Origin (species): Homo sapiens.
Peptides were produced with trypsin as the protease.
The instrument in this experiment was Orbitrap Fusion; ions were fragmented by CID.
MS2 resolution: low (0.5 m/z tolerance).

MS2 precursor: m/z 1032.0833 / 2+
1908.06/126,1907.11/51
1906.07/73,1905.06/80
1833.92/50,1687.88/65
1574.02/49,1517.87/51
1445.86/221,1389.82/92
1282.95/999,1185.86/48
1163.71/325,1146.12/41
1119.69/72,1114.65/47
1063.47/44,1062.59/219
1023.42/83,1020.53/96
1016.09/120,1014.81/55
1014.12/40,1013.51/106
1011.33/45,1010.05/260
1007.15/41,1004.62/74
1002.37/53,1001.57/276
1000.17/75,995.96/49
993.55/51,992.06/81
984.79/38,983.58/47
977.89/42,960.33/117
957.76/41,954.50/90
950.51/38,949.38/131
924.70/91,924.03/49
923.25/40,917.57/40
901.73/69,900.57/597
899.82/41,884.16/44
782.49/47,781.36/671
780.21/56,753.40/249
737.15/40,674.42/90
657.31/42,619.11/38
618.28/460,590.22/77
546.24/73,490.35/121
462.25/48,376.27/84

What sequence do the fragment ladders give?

Given a precursor m/z of 1032.0833 and a charge of 2+, the neutral mass equals 2062.152 Da.

Start at 19.018 (water plus a proton) and follow the y series from the C-terminus:
y1 376.27: +357.25 = K(+229.16)
y(n) 546.24: +169.97 = perhaps A + V, or G + L/I (order unknown)
y(n) 674.42: +128.18 = Q
y(n) 900.57: +226.15 = perhaps E + P, or L/I + L/I (order unknown)
y(n) 1001.57: +101.00 = T
y(n) 1114.65: +113.08 = L/I
y(n) 1185.86: +71.21 = A
y(n) 1282.95: +97.09 = P
y(n) 1445.86: +162.91 = Y
y(n) 1574.02: +128.16 = Q
The last y ion falls 489.14 short of MH+, which corresponds to perhaps E + M, or F + L/I, or L/I + M(+15.99), or P + Y, after taking off the terminal +229.16 (order unknown)

For the b series, read from the N-terminus and start from a proton (1.007):
b2 490.35: +489.34 = perhaps E + M, or F + L/I, or L/I + M(+15.99), or P + Y, after taking off the terminal +229.16 (order unknown)
b3 618.28: +127.93 = Q
b4 781.36: +163.08 = Y
b6 949.38: +168.02 = perhaps A + P (order unknown)
b7 1062.59: +113.21 = L/I
b8 1163.71: +101.12 = T
b10 1389.82: +226.11 = perhaps E + P, or L/I + L/I (order unknown)
b11 1517.87: +128.05 = Q
b(n) 1687.88: +170.01 = perhaps A + V, or G + L/I (order unknown)
MH+ less water exceeds the last b ion by 357.27, corresponding to K(+229.16)

Combined: [gap 489.34]QYPALT[gap 226.11]Q[gap 170.01]K[TMT6plex]. These steps give only the mass of each gap. Read L as L or I.

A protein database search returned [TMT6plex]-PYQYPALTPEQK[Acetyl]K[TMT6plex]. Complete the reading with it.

489.34 Da is [TMT6plex]-PY, whose residues add up to 489.279.
226.11 Da is PE, whose residues add up to 226.095.
170.01 Da is K[Acetyl], whose residues add up to 170.106.
Calculated mass 2062.150 Da; observed 2062.152 Da.

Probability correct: 0.99
Annotated peaks: 376.27 y1; 462.25 a2; 490.35 b2; 546.24 y2; 590.22 a3; 618.28 b3; 619.11 b3 13C; 657.31 y3-NH3; 674.42 y3; 753.40 a4; 781.36 b4; 782.49 b4 13C; 900.57 y5; 901.73 y5 13C; 949.38 b6; 950.51 b6 13C; 983.58 y6-H2O; 1001.57 y6; 1002.37 y6 13C; 1023.42 parent-H2O 2+; 1062.59 b7; 1063.47 b7 13C; 1114.65 y7; 1163.71 b8; 1185.86 y8; 1282.95 y9; 1389.82 b10; 1445.86 y10; 1517.87 b11; 1574.02 y11; 1687.88 b12